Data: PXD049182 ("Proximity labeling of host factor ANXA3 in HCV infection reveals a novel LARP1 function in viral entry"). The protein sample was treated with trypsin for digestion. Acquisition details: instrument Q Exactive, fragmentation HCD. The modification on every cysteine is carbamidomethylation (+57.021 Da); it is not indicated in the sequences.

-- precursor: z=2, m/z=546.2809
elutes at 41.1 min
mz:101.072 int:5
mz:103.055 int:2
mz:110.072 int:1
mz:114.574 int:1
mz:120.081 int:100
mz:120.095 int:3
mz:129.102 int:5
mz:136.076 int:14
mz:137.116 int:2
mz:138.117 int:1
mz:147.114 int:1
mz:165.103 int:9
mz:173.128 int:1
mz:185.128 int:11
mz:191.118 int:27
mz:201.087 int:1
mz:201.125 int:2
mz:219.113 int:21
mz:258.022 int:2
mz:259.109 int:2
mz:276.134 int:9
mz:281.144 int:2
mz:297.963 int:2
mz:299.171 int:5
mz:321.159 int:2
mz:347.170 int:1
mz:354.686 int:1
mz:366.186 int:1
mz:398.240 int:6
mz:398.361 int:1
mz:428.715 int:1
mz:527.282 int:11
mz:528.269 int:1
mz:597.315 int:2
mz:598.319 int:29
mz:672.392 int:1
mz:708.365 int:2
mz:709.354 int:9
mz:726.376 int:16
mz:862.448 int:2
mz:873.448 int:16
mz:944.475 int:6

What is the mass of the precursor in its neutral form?
The expression (m/z − 1.00728) × 2 evaluates to 1090.547 Da.

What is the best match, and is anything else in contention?
1. FAFQAEVNR[Label:13C(6)15N(4)]: confident, 99%

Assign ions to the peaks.
imm(Q): 101.072
imm(F): 120.081
y1: 185.128
a2: 191.118
AE internal: 201.087
b2: 219.113
FQ internal: 276.134
y2: 299.171
AFQ internal: 347.170
y6-H2O²⁺: 354.686
b3: 366.186
y3: 398.240
y7-NH3²⁺: 428.715
y4: 527.282
y5: 598.319
y6-H2O: 708.365
y6-NH3: 709.354
y6: 726.376
y7: 873.448
y8: 944.475

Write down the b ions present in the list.
b2 and b3.